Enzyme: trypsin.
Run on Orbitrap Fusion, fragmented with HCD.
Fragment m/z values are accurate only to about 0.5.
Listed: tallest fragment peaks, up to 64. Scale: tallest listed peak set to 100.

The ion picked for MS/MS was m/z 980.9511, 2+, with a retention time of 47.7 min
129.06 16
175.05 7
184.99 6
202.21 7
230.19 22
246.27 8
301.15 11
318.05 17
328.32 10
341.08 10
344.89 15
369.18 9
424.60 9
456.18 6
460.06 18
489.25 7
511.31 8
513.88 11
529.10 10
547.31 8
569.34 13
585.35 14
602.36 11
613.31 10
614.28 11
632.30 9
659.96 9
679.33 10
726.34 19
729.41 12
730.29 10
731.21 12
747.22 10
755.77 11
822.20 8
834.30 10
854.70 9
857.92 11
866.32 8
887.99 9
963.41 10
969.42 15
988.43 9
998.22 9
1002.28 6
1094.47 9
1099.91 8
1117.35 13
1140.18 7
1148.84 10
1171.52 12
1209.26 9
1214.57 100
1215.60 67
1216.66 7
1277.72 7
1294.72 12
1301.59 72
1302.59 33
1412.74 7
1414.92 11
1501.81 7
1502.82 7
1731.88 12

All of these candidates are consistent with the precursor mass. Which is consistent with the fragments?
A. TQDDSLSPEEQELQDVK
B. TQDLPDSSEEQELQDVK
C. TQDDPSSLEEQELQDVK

Final answer: A, TQDDSLSPEEQELQDVK.

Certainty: very high
Identified fragments: 129.06 = y1-H2O; 202.21 = a2; 230.19 = b2; 246.27 = y2; 344.89 = b3; 460.06 = b4; 489.25 = y4; 529.10 = b5-H2O; 547.31 = b5; 585.35 = y5-NH3; 602.36 = y5; 632.30 = a6; 729.41 = b7-H2O; 731.21 = y6; 747.22 = b7; 866.32 = y15^2; 988.43 = y8; 1117.35 = y9; 1214.57 = y10; 1215.60 = y10+i; 1301.59 = y11; 1302.59 = y11+i; 1414.92 = y12; 1501.81 = y13; 1502.82 = y13+i; 1731.88 = y15